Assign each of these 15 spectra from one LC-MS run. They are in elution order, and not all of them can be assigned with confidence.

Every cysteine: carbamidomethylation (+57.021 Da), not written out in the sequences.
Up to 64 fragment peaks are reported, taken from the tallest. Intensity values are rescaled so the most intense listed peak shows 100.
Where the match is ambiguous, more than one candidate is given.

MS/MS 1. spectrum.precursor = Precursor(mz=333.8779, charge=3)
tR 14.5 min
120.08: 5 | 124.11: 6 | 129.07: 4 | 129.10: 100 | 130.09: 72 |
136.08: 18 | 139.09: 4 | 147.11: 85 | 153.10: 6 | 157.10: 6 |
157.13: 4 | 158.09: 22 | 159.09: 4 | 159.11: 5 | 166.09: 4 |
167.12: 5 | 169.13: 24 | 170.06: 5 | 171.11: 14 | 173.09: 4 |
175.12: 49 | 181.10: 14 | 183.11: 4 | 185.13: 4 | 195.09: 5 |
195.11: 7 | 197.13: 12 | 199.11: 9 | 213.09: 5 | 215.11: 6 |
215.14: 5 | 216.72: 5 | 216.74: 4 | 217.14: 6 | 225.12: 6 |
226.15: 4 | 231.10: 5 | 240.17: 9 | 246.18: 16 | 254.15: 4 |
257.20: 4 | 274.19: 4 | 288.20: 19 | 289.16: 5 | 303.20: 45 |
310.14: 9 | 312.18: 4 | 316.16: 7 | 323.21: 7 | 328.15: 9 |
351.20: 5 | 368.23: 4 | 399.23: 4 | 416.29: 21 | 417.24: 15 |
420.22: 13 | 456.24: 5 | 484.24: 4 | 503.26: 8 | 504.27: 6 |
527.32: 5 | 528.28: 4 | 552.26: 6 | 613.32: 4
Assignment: KKPTELGVK
Match confidence: almost certain
Modifications: none | Formula: C45H82N12O13 | Error: -0.6 ppm | Share of listed intensity explained: 55% | Organism: Proteus mirabilis
Peak labels: y1 147.11; y2 246.18; y3 303.20; y4 416.29; b2 257.20; b2^2+ 129.10; y1-NH3 130.09; y5-H2O 527.32; b2-NH3 240.17; internal GV 157.10; internal LG 171.11; internal PT-H2O 181.10; internal PT 199.11; internal TE-H2O 213.09; internal KP 226.15; internal TE 231.10; internal PTE-H2O 310.14; internal PTE 328.15; internal KPTE 456.24

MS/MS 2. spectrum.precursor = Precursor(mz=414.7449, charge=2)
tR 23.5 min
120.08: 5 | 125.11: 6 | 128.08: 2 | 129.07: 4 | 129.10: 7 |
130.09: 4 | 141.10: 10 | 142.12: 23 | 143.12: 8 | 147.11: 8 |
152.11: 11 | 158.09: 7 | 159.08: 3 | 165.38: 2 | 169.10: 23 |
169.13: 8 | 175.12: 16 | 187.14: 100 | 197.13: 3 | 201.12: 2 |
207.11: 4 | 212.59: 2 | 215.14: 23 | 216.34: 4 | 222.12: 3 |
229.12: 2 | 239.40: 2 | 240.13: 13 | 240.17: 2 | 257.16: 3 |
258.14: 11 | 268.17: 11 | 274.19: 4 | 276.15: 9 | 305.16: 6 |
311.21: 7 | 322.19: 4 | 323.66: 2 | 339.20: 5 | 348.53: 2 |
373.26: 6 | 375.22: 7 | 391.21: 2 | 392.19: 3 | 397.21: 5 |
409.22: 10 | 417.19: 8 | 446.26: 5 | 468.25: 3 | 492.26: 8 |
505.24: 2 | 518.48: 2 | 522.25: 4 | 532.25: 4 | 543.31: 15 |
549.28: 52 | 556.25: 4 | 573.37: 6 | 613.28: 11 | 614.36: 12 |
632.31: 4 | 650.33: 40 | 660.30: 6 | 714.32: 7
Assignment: TLAPAVEK
Match confidence: almost certain
Modifications: none | Formula: C37H65N9O12 | Error: -0.0 ppm | Share of listed intensity explained: 40% | Organism: Proteus mirabilis
Peak labels: y1 147.11; y2 276.15; y3 375.22; y4 446.26; y5 543.31; y6 614.36; b2 215.14; y1-H2O 129.10; y1-NH3 130.09; y2-H2O 258.14; b2-H2O 197.13; b3-H2O 268.17; a2 187.14; internal APA 240.13; internal APAV 339.20; internal PAVE 397.21

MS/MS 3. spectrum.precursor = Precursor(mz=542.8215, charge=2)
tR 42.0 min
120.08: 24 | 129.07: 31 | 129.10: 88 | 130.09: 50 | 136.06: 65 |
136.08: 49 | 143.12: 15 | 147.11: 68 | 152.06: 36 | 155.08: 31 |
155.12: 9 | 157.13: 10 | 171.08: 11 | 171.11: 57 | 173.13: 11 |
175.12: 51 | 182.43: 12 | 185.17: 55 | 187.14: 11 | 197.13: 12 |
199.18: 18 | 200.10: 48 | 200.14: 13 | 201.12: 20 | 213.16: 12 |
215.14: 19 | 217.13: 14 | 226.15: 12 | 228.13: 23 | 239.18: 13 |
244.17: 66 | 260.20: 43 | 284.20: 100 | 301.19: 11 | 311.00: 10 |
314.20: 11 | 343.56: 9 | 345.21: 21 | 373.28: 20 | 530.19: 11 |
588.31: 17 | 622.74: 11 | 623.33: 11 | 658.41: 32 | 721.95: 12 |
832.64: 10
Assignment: AGAQVTLVTPK
Match confidence: almost certain
Modifications: none | Formula: C48H85N13O15 | Error: -0.3 ppm | Share of listed intensity explained: 33% | Organism: Proteus mirabilis
Peak labels: y1 147.11; y2 244.17; y3 345.21; y6 658.41; b2 129.07; b3 200.10; y1-H2O 129.10; y1-NH3 130.09; y2-H2O 226.15; internal VTL 314.20

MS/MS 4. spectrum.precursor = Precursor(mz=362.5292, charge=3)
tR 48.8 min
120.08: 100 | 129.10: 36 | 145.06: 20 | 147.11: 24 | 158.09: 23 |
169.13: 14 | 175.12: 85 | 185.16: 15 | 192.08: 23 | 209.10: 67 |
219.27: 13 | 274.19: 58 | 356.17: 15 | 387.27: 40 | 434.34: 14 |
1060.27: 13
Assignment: AHFDDIIVR
Match confidence: almost certain
Modifications: none | Formula: C49H76N14O14 | Error: -0.7 ppm | Share of listed intensity explained: 69% | Organism: Proteus mirabilis
Peak labels: y1 175.12; y2 274.19; y3 387.27; b2 209.10; b3 356.17; y1-NH3 158.09; imm F 120.08

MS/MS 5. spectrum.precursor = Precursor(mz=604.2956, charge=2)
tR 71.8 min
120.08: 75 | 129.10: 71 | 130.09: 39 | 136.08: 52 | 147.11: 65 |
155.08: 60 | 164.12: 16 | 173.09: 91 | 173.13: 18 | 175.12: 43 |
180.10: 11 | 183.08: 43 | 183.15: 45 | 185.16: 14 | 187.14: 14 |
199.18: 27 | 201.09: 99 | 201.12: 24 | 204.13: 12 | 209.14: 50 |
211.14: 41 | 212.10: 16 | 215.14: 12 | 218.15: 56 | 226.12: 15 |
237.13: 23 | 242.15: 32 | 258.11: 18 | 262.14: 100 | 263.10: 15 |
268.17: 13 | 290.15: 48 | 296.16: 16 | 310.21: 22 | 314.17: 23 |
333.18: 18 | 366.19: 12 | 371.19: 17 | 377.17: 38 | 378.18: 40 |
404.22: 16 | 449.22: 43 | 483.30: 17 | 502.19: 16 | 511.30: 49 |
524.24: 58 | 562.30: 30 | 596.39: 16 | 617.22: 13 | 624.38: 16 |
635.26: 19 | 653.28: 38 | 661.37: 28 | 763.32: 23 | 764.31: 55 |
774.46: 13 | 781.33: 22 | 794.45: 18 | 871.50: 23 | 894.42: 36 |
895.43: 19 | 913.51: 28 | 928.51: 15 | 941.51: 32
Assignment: EALLQEFDDK
Match confidence: almost certain
Modifications: none | Formula: C53H82N12O20 | Error: -0.2 ppm | Share of listed intensity explained: 47% | Organism: Proteus mirabilis
Peak labels: y1 147.11; y2 262.14; y3 377.17; y4 524.24; y5 653.28; y6 781.33; y7 894.42; b2 201.09; b3 314.17; y1-H2O 129.10; y1-NH3 130.09; y6-H2O 763.32; y6-NH3 764.31; b2-H2O 183.08; b3-H2O 296.16; a2 173.09; internal LQ 242.15; internal QE 258.11; internal FD 263.10; internal LQE 371.19; imm F 120.08
Likely co-fragmented peptide: RPGTVISTEPLVIACAK, charge 3, m/z 604.67; its peaks: y2 218.15; y3 378.18; y4 449.22; b5 511.30; y5 562.30; b6 624.38; y6 661.37; y8 871.50; b9 941.51

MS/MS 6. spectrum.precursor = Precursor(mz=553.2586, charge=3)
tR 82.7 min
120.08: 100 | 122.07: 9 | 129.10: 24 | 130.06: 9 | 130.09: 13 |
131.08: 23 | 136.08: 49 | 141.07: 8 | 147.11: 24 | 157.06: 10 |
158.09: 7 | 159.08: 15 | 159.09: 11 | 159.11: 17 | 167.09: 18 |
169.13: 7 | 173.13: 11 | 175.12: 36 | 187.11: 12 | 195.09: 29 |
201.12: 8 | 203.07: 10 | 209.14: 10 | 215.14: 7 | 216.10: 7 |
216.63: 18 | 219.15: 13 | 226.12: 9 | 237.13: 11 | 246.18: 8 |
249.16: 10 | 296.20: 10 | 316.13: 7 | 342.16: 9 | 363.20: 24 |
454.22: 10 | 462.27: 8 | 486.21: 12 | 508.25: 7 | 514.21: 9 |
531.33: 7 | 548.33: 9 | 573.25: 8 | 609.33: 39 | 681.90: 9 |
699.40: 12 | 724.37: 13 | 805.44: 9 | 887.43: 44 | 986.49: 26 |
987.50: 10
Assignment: ASDGFGHVYDFVSTR
Match confidence: almost certain
Modifications: none | Formula: C74H104N20O24 | Error: +0.4 ppm | Share of listed intensity explained: 62% | Organism: Proteus mirabilis
Peak labels: y1 175.12; y3 363.20; y4 462.27; y5 609.33; y6 724.37; y7 887.43; y8 986.49; b2 159.08; y1-NH3 158.09; b2-H2O 141.07; a2 131.08; internal VS-CO 159.11; internal GH-CO 167.09; internal VS 187.11; internal GH 195.09; internal SD 203.07; internal HV-CO 209.14; internal HV 237.13; internal FGH 342.16; imm F 120.08; imm Y 136.08

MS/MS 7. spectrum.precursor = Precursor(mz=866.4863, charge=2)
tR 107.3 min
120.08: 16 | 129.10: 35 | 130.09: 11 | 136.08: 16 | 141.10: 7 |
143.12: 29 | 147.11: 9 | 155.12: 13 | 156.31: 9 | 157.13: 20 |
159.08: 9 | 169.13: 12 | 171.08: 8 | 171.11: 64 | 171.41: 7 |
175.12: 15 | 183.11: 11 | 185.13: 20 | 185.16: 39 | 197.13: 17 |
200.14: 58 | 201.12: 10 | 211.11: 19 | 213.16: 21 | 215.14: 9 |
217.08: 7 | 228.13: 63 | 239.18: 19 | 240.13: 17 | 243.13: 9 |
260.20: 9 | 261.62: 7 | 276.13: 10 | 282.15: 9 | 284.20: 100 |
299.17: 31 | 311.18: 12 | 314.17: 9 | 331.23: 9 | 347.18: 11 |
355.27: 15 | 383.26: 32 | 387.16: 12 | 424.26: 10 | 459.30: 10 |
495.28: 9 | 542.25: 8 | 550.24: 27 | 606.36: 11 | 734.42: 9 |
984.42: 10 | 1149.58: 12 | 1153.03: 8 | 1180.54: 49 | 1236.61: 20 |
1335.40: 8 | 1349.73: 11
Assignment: AVIVLSAQSEQFQAIK
Match confidence: almost certain
Modifications: none | Formula: C78H130N20O24 | Error: +0.8 ppm | Share of listed intensity explained: 38% | Organism: Proteus mirabilis
Peak labels: y1 147.11; y2 260.20; y3 331.23; y4 459.30; y5 606.36; y6 734.42; y10 1149.58; y11 1236.61; y12 1349.73; b2 171.11; b3 284.20; b4 383.26; y1-H2O 129.10; y1-NH3 130.09; a2 143.12; a4 355.27; imm F 120.08
Likely co-fragmented peptide: NLAIELTDTSTEKPVFTADCQSR, charge 3, m/z 866.09; its peaks: y1 175.12; b2 228.13; b3 299.17; y4 550.24; y8 984.42; y10 1180.54

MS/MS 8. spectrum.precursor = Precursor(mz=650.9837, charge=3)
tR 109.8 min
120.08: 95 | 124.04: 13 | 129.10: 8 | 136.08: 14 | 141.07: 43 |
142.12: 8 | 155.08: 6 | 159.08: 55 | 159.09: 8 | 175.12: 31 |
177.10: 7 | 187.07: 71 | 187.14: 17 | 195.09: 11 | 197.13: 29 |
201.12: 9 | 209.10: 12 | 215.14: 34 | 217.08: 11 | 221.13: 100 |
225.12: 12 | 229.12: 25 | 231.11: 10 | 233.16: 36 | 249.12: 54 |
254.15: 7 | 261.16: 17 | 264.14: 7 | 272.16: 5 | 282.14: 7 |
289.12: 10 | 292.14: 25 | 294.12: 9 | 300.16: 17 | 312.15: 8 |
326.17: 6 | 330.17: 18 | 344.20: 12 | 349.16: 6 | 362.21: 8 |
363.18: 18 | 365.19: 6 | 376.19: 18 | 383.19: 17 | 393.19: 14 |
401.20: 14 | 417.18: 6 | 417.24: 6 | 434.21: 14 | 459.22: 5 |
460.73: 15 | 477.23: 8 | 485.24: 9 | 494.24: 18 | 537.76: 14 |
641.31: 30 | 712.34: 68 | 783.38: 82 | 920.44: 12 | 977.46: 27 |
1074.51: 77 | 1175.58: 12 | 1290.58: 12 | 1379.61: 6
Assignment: GEITFLDTPGHAAFTSMR
Match confidence: almost certain
Modifications: none | Formula: C86H131N23O27S | Error: -0.7 ppm | Share of listed intensity explained: 86% | Organism: Proteus mirabilis
Peak labels: y1 175.12; y3 393.19; y4 494.24; y5 641.31; y6 712.34; y7 783.38; y8 920.44; y8^2+ 460.73; y9 977.46; y10 1074.51; y10^2+ 537.76; y11 1175.58; y12 1290.58; b2 187.07; b3 300.16; b4 401.20; y5-H2O^2+ 312.15; b3-H2O 282.14; b4-H2O 383.19; a2 159.08; a3 272.16; internal PG 155.08; internal IT-CO 187.14; internal GH 195.09; internal IT-H2O 197.13; internal LD-CO 201.12; internal HA 209.10; internal IT 215.14; internal DT 217.08; internal TF-CO 221.13; internal LD 229.12; internal TF-H2O 231.11; internal FL-CO 233.16; internal TF 249.12; internal FL 261.16; internal PGH 292.14; internal LDT 330.17; internal ITF-H2O 344.20; internal ITF 362.21; internal PGHA 363.18; internal FLD 376.19; internal PGHAA 434.21; internal TFLD 477.23; imm F 120.08

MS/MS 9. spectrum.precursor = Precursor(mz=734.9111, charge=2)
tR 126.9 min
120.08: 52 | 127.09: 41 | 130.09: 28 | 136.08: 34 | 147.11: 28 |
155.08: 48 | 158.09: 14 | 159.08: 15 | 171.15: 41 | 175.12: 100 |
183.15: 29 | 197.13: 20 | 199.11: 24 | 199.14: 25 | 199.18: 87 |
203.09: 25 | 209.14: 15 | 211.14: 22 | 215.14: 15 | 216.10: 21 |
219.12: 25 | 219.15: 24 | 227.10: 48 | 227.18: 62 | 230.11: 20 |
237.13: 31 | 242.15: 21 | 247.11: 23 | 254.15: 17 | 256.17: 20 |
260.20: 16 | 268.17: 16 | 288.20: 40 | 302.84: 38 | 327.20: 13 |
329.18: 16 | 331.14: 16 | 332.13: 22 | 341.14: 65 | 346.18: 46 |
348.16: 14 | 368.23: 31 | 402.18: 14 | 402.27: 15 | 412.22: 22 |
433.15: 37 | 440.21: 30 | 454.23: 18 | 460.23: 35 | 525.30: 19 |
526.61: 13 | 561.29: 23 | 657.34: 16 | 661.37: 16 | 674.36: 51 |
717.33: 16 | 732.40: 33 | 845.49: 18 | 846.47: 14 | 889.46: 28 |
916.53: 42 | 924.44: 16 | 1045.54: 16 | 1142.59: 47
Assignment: LPENVALAMQAAIK
Match confidence: highly likely
Modifications: none | Formula: C65H113N17O19S | Error: -2.9 ppm | Share of listed intensity explained: 14% | Organism: Proteus mirabilis
Peak labels: y1 147.11; y2 260.20; y4 402.27; y6 661.37; y7 732.40; y8 845.49; y9 916.53; b2 211.14; b4 454.23; y1-NH3 130.09; a2 183.15

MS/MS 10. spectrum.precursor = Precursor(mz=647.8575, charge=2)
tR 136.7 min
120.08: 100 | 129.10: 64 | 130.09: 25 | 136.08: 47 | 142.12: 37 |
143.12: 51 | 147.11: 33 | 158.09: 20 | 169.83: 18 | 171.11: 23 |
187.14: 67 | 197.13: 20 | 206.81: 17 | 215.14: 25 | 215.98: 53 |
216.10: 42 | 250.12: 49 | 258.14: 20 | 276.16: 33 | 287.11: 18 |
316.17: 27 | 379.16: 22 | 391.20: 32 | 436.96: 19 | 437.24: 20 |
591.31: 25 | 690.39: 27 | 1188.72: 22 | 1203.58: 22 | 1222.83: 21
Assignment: ITNYLVAMIEK
Match confidence: almost certain
Modifications: none | Formula: C59H99N13O17S | Error: +0.1 ppm | Share of listed intensity explained: 47% | Organism: Proteus mirabilis
Peak labels: y1 147.11; y2 276.16; y5 591.31; y6 690.39; b2 215.14; y1-H2O 129.10; y1-NH3 130.09; y2-H2O 258.14; b2-H2O 197.13; a2 187.14; internal AMI 316.17; internal TNY 379.16; internal NYL 391.20; imm Y 136.08

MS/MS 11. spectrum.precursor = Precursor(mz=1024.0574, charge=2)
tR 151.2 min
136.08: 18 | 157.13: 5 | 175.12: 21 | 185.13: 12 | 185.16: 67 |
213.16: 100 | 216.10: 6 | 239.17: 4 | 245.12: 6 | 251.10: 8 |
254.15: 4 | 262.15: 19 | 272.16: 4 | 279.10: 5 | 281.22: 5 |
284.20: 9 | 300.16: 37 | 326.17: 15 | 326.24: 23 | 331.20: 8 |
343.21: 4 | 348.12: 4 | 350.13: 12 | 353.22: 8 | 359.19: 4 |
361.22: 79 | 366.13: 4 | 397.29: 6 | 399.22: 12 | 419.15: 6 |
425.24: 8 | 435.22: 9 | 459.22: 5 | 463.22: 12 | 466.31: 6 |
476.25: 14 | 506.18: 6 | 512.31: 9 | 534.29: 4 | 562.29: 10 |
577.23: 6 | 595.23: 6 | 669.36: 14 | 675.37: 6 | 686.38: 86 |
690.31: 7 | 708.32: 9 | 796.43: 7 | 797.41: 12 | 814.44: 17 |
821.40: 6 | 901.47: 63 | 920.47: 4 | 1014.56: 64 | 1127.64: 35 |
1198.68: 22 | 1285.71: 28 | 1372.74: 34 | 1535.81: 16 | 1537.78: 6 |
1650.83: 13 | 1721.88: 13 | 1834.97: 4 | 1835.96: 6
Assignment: IVIADYSSAILSQPLDVSR
Match confidence: almost certain
Modifications: none | Formula: C91H151N23O30 | Error: +0.3 ppm | Share of listed intensity explained: 89% | Organism: Proteus mirabilis
Peak labels: y1 175.12; y2 262.15; y3 361.22; y4 476.25; y6 686.38; y7 814.44; y8 901.47; y9 1014.56; y10 1127.64; y11 1198.68; y12 1285.71; y13 1372.74; y14 1535.81; y15 1650.83; y16 1721.88; b2 213.16; b3 326.24; b5 512.31; b6 675.37; b9 920.47; y2-NH3 245.12; y3-H2O 343.21; y4-NH3 459.22; y6-NH3 669.36; y7-H2O 796.43; y7-NH3 797.41; a2 185.16; internal IA-CO 157.13; internal IA 185.13; internal SQ 216.10; internal YS 251.10; internal SAI-H2O 254.15; internal SAI 272.16; internal DY 279.10; internal VIA 284.20; internal IAD 300.16; internal PLD 326.17; internal DYS-H2O 348.12; internal ADY 350.13; internal SSAI 359.19; internal DYS 366.13; internal VIAD 399.22; internal PLDV 425.24; internal IADY 463.22; imm Y 136.08

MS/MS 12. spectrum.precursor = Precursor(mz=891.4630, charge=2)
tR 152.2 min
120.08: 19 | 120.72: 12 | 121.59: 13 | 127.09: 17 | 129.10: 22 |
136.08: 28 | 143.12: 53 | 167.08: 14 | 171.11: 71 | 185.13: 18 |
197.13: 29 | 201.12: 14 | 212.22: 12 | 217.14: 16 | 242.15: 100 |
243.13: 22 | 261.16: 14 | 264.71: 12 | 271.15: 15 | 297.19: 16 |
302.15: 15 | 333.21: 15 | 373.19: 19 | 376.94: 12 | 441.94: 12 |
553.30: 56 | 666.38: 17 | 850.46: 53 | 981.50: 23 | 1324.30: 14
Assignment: GIAMLTVDMPSIGYSVK
Match confidence: almost certain
Modifications: none | Formula: C79H132N18O24S2 | Error: +0.6 ppm | Share of listed intensity explained: 65% | Organism: Proteus mirabilis
Peak labels: y3 333.21; y5 553.30; y6 666.38; y8 850.46; y9 981.50; b2 171.11; b3 242.15; b4 373.19; y1-H2O 129.10; a2 143.12; internal IA 185.13; internal TV 201.12; imm Y 136.08

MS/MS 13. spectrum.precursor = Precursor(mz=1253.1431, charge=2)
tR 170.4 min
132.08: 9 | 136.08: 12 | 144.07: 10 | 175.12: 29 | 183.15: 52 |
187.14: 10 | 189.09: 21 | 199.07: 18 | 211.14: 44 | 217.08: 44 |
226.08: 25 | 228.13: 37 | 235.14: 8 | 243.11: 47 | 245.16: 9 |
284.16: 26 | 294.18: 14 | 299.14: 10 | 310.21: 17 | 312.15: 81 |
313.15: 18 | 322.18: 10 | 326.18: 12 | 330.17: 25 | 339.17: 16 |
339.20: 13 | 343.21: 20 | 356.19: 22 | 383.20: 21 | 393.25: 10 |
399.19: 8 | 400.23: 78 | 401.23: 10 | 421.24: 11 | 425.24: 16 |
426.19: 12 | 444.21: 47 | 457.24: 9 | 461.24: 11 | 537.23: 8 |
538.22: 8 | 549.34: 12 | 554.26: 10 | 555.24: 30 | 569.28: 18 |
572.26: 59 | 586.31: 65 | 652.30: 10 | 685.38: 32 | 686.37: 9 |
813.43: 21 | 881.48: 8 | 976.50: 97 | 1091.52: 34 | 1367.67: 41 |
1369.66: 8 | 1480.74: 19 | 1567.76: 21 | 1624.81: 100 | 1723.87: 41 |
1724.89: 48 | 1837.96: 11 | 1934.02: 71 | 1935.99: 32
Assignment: DTLNQPIVGSLLYDYQVWGPAR
Match confidence: almost certain
Modifications: none | Formula: C115H173N29O34 | Error: +0.7 ppm | Share of listed intensity explained: 78% | Organism: Proteus mirabilis
Peak labels: y1 175.12; y3 343.21; y4 400.23; y5 586.31; y6 685.38; y7 813.43; y8 976.50; y9 1091.52; y11 1367.67; y12 1480.74; y13 1567.76; y14 1624.81; y15 1723.87; y17 1934.02; b2 217.08; b3 330.17; b4 444.21; b5 572.26; b8 881.48; y3-NH3 326.18; y4-NH3 383.20; y5-NH3 569.28; b2-H2O 199.07; b3-H2O 312.15; b4-H2O 426.19; b5-H2O 554.26; b5-NH3 555.24; b6-NH3 652.30; a2 189.09; internal PI-CO 183.15; internal PI 211.14; internal LN 228.13; internal NQ 243.11; internal PIV 310.21; internal QPI 339.20; internal LNQ 356.19; internal TLNQ 457.24; imm Y 136.08

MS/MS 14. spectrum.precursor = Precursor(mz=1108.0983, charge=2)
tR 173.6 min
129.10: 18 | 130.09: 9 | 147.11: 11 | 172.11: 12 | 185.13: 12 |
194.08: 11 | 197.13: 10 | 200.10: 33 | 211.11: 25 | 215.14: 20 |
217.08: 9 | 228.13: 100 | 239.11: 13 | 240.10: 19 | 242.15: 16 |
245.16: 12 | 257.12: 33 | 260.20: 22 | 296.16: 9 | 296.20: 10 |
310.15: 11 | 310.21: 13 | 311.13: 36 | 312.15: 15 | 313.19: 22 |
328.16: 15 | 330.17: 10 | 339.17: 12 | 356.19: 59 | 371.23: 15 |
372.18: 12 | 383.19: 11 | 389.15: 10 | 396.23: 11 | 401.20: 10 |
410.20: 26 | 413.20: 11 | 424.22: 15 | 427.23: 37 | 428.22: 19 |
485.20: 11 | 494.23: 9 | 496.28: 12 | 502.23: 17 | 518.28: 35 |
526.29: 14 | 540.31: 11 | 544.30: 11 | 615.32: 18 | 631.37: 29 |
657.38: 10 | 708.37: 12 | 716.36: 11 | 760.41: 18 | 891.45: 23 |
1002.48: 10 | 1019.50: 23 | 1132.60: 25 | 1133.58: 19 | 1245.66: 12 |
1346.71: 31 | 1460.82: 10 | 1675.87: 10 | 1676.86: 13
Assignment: VQQALDTITLLQMEIEELK
Match confidence: almost certain
Modifications: none | Formula: C97H167N23O33S | Error: +0.1 ppm | Share of listed intensity explained: 70% | Organism: Proteus mirabilis
Peak labels: y1 147.11; y2 260.20; y4 518.28; y5 631.37; y6 760.41; y7 891.45; y8 1019.50; y9 1132.60; y10 1245.66; y11 1346.71; y14 1675.87; b2 228.13; b3 356.19; b4 427.23; b5 540.31; y1-H2O 129.10; y1-NH3 130.09; y3-H2O 371.23; y8-NH3 1002.48; b2-NH3 211.11; b3-NH3 339.17; b4-NH3 410.20; internal QA-CO 172.11; internal AL 185.13; internal TI-H2O 197.13; internal QA 200.10; internal TI 215.14; internal DT 217.08; internal LQ 242.15; internal QQ 257.12; internal LDT-H2O 312.15; internal QAL 313.19; internal QQA 328.16; internal LDT 330.17; internal EIE 372.18; internal QME 389.15; internal ALDT 401.20; internal LQME 502.23

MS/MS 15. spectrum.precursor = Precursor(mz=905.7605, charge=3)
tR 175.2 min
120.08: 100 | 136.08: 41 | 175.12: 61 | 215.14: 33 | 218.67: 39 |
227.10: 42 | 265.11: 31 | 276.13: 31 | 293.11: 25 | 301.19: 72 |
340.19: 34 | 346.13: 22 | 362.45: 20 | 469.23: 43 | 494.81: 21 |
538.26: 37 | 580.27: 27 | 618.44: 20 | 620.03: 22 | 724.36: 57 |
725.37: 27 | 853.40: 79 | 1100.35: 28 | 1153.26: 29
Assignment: YEEPEIELGGFIEDQIESVTFDR
Match confidence: about even
Peak labels: y1 175.12; y4 538.26; y6 724.36; y7 853.40; b2 293.11; a2 265.11; internal EP 227.10; internal PEI 340.19; internal EPEI 469.23; imm F 120.08; imm Y 136.08

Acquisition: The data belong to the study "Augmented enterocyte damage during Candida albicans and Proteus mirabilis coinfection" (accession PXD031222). Organisms in this study: Candida albicans and Proteus mirabilis HI4320. Sample conditions: strain: HI4320; medium: KBM cell culture medium; treatment: none (unconditioned medium); time: 5 h. Cleavage enzyme: trypsin. Instrument for these spectra: Q Exactive HF.